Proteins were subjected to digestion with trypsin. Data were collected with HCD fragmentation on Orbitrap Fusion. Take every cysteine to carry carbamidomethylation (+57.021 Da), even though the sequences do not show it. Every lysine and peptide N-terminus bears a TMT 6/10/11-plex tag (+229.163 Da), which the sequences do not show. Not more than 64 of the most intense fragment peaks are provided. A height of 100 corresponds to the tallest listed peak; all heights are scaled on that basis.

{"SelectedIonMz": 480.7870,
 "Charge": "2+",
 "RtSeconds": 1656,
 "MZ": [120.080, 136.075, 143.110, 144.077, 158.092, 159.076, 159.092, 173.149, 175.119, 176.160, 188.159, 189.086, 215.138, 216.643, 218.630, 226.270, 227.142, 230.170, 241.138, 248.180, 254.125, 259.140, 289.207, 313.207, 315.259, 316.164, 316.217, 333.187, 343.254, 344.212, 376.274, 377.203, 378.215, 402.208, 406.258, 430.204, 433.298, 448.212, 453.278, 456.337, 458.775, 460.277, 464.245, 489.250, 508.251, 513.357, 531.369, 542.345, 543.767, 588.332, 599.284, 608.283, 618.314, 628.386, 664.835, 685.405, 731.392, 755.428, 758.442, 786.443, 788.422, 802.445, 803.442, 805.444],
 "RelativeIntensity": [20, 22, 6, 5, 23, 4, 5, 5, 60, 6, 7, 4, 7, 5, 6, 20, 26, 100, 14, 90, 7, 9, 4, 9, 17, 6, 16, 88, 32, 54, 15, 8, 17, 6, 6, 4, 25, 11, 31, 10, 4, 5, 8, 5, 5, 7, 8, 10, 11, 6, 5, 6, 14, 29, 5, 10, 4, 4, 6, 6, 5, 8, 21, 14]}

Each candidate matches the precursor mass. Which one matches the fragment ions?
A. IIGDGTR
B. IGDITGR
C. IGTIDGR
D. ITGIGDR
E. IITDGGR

Choose A, IIGDGTR. Matched b and y ions by option: 10 for A, 6 for B, 4 for C, 5 for D and 5 for E.

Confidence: near certain, 99%
Peak annotations:
- 158.092: y1-NH3
- 175.119: y1
- 230.170: cleaved tag
- 259.140: y2-NH3
- 315.259: a1
- 316.164: y3-NH3
- 333.187: y3
- 343.254: b1
- 430.204: y4-H2O
- 448.212: y4
- 456.337: b2
- 513.357: b3
- 618.314: y6
- 628.386: b4
- 685.405: b5
- 786.443: b6